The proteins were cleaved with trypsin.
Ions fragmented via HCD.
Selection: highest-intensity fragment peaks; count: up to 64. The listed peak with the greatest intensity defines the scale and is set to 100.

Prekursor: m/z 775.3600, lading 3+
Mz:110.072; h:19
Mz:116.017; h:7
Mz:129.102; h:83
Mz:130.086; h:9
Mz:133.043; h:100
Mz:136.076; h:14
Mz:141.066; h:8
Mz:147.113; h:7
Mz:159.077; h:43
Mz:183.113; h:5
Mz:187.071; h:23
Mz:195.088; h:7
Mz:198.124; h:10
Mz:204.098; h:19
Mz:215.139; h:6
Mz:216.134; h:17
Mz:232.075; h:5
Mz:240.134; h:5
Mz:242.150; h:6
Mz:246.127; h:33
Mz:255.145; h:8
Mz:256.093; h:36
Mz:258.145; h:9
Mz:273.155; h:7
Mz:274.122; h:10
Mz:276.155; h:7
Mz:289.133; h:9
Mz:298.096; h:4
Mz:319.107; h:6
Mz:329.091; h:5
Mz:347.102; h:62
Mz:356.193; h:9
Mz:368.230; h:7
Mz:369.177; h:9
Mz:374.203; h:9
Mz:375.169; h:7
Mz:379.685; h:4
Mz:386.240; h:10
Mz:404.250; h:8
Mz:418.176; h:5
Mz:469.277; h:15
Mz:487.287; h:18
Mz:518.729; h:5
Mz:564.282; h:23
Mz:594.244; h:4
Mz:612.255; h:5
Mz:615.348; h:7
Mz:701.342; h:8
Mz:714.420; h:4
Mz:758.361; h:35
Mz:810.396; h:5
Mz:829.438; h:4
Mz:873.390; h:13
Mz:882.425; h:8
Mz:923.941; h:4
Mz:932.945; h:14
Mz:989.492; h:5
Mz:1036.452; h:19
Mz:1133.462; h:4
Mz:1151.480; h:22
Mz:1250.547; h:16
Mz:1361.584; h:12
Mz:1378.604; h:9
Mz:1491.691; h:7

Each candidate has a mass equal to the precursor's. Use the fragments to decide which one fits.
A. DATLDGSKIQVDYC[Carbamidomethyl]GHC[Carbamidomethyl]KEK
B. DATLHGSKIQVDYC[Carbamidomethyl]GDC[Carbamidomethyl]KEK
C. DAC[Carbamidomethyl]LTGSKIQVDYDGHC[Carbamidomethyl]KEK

DAC[Carbamidomethyl]LTGSKIQVDYDGHC[Carbamidomethyl]KEK, option C.

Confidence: 99%
Peak identities: 133.04 = imm(C(cam)); 129.10 = y1-18; 347.10 = b3; 159.08 = a2; 758.36 = y6; 246.13 = int. C[Carbamidomethyl]L-28; 564.28 = y4; 187.07 = b2; 1151.48 = y9; 110.07 = imm(H); 1036.45 = y8; 216.13 = int. SK; 1250.55 = y10; 932.95 = y16(2+); 136.08 = imm(Y); 873.39 = y7; 1361.58 = y11-17; 274.12 = int. C[Carbamidomethyl]L; 386.24 = y3-18; 198.12 = int. SK-18; 258.15 = y2-18; 374.20 = int. TGSK; 130.09 = y1-17; 289.13 = int. C[Carbamidomethyl]K; 1378.60 = y11; 701.34 = y5; 255.15 = int. GSK-18; 882.43 = y15(2+); 404.25 = y3; 195.09 = int. GH; 273.16 = int. GSK; 1491.69 = y12; 147.11 = y1; 276.16 = y2; 375.17 = int. C[Carbamidomethyl]LT; 242.15 = int. IQ; 319.11 = a3; 215.14 = int. LT; 232.08 = int. AC[Carbamidomethyl]; 989.49 = y17(2+); 329.09 = b3-18; 810.40 = y13(2+); 418.18 = int. C[Carbamidomethyl]KE; 518.73 = y8(2+); 1133.46 = y9-18; 379.69 = y6(2+); 923.94 = y16-18(2+); 298.10 = int. HC[Carbamidomethyl]